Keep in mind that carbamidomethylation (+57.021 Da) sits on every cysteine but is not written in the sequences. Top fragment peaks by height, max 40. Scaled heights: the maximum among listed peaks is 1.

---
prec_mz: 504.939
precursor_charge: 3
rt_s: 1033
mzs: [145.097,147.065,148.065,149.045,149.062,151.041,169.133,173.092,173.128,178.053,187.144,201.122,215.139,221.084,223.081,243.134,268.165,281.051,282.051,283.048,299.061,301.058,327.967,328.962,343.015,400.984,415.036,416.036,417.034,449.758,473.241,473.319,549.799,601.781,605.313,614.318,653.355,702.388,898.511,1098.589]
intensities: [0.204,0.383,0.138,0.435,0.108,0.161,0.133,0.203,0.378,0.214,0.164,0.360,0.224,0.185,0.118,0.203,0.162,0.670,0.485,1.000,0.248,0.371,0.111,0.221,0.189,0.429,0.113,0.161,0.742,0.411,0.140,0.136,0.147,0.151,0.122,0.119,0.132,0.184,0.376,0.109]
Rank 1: ATLEAEPVNDGLRK
Estimated confidence: 90%
Other contenders: none close
Calculated monoisotopic mass: 1511.7944 Da | Intensity explained: 21% | Backbone bonds with an ion: 6 of 13 | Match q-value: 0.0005 | Neutral mass: 1511.795 Da | Stretches of unproven order: A1-T2, A5-E6, P7-V8, N9-D10, G11-K14
Ions assigned:
449.758  y8^2
898.511  y8
145.097  a2
173.092  b2
702.388  y6
268.165  b3-H2O
549.799  y10^2
473.319  y4
605.313  y11-H2O^2
614.318  y11^2
1098.589  y10

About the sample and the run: Proteins briefly run into SDS-PAGE, excised as a single band, trypsin-digested; peptides analysed by LC-MS/MS on an Orbitrap Astral. Sample details: material: biological traces on historical clothing; extract: SDS-PAGE single band, trypsin digest. The protein sample was treated with trypsin for digestion. These spectra were measured on Orbitrap Astral.